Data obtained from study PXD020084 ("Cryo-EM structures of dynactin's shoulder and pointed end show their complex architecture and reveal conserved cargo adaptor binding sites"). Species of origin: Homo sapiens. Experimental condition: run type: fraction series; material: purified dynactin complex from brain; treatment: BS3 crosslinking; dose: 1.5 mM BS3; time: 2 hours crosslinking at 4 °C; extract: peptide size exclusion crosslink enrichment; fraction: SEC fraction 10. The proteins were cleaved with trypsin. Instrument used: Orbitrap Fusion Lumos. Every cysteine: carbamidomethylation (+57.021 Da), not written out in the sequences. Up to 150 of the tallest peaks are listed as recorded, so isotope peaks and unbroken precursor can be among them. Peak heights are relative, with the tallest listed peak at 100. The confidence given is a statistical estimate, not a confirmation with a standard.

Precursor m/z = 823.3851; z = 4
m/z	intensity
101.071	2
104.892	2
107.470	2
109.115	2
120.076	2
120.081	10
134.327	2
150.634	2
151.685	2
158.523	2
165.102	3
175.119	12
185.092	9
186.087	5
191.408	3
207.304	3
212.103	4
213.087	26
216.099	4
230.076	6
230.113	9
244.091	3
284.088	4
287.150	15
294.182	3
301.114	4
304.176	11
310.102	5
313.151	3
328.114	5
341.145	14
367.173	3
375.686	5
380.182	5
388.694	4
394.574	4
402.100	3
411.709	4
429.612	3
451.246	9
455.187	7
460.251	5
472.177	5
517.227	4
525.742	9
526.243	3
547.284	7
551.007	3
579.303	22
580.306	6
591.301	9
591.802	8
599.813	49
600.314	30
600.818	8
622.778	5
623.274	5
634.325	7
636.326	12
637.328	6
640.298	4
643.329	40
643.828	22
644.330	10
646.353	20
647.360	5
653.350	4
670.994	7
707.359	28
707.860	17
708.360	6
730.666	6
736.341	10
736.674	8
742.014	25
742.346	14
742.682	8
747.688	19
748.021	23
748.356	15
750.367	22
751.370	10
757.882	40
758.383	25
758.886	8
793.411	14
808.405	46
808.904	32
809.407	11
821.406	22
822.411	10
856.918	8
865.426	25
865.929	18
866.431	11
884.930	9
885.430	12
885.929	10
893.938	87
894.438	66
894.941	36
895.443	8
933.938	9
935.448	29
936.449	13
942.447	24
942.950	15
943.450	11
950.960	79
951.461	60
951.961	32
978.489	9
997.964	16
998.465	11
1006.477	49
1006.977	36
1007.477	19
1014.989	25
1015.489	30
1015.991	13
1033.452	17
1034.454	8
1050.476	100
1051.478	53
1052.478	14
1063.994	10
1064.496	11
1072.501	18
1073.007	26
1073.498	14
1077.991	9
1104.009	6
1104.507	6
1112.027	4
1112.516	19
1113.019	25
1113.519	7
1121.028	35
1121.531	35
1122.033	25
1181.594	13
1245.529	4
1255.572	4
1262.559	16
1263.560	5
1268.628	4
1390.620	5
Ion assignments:
| m/z | ion |
|---|---|
| 175.119 | y1 |
| 460.251 | y4 |
| 547.284 | y5 |
| 646.353 | y6 |
| 599.813 | y11^2+ |
| 643.329 | y12^2+ |
| 707.359 | y13^2+ |
| 757.882 | y14^2+ |
| 808.405 | y15^2+ |
| 865.426 | y16^2+ |
| 893.938 | y17^2+ |
| 950.960 | y18^2+ |
| 1014.989 | y19^2+ |
| 1072.501 | y20^2+ |
| 1121.028 | y21^2+ |
| 747.688 | y21^3+ |
| 304.176 | b2 |
| 451.246 | b3 |
| 579.303 | b4 |
| 636.326 | b5 |
| 750.367 | b6 |
| 375.686 | b6^2+ |
| 821.406 | b7 |
| 935.448 | b8 |
| 1050.476 | b9 |
| 525.742 | b9^2+ |
| 1262.559 | b11 |
| 1390.620 | b12 |
| 1181.594 | y11-NH3 |
| 591.301 | y11-NH3^2+ |
| 1268.628 | y12-NH3 |
| 634.325 | y12-H2O^2+ |
| 856.918 | y16-NH3^2+ |
| 884.930 | y17-H2O^2+ |
| 885.430 | y17-NH3^2+ |
| 942.447 | y18-NH3^2+ |
| 1006.477 | y19-NH3^2+ |
| 1063.994 | y20-NH3^2+ |
| 1112.027 | y21-H2O^2+ |
| 1112.516 | y21-NH3^2+ |
| 287.150 | b2-NH3 |
| 367.173 | b6-NH3^2+ |
| 1033.452 | b9-NH3 |
| 517.227 | b9-NH3^2+ |
| 1245.529 | b11-NH3 |
| 622.778 | b11-H2O^2+ |
| 793.411 | a7 |
| 185.092 | internal SP |
| 186.087 | internal QG |
| 212.103 | internal TQ-H2O |
| 213.087 | internal DP |
| 216.099 | internal NT |
| 230.076 | internal ND |
| 230.113 | internal TQ |
| 244.091 | internal DQ |
| 301.114 | internal AND |
| 313.151 | internal QSP |
| 328.114 | internal DPD |
| 341.145 | internal PDQ |
| 455.187 | internal PDQN |
| 101.071 | imm Q |
| 120.081 | imm F |
| 526.243 | b9^2+ isotope |
| 580.306 | b4 isotope |
| 591.802 | y11-NH3^2+ isotope |
| 600.314 | y11^2+ isotope |
| 600.818 | y11^2+ 2nd isotope |
| 623.274 | b11-H2O^2+ isotope |
| 637.328 | b5 isotope |
| 643.828 | y12^2+ isotope |
| 644.330 | y12^2+ 2nd isotope |
| 647.360 | y6 isotope |
| 707.860 | y13^2+ isotope |
| 708.360 | y13^2+ 2nd isotope |
| 748.021 | y21^3+ isotope |
| 748.356 | y21^3+ 2nd isotope |
| 751.370 | b6 isotope |
| 758.383 | y14^2+ isotope |
| 758.886 | y14^2+ 2nd isotope |
| 808.904 | y15^2+ isotope |
| 809.407 | y15^2+ 2nd isotope |
| 822.411 | b7 isotope |
| 865.929 | y16^2+ isotope |
| 866.431 | y16^2+ 2nd isotope |
| 885.929 | y17-NH3^2+ isotope |
| 894.438 | y17^2+ isotope |
| 894.941 | y17^2+ 2nd isotope |
| 895.443 | y17^2+ 3rd isotope |
| 936.449 | b8 isotope |
| 942.950 | y18-NH3^2+ isotope |
| 943.450 | y18-NH3^2+ 2nd isotope |
| 951.461 | y18^2+ isotope |
| 951.961 | y18^2+ 2nd isotope |
| 1006.977 | y19-NH3^2+ isotope |
| 1007.477 | y19-NH3^2+ 2nd isotope |
| 1015.489 | y19^2+ isotope |
| 1015.991 | y19^2+ 2nd isotope |
| 1034.454 | b9-NH3 isotope |
| 1051.478 | b9 isotope |
| 1052.478 | b9 2nd isotope |
| 1064.496 | y20-NH3^2+ isotope |
| 1073.007 | y20^2+ isotope |
| 1113.019 | y21-NH3^2+ isotope |
| 1113.519 | y21-NH3^2+ 2nd isotope |
| 1121.531 | y21^2+ isotope |
| 1122.033 | y21^2+ 2nd isotope |
| 1263.560 | b11 isotope |
Best match: FRFQGNANDPDQNGNTTQSPPSRDVSPTSR
How sure: 0.99
Alternative assignments: none
Modified residues: none | Elemental formula: C135H208N46O51 | Precursor error: +0.5 ppm | Explained intensity: 89% | Bonds covered: 22 of 29 | Protein match: Cortactin-binding protein 2 (CTTNBP2, Q8WZ74) | Residues: 450-479 | Organism: Homo sapiens | Measured neutral mass: 3289.511 Da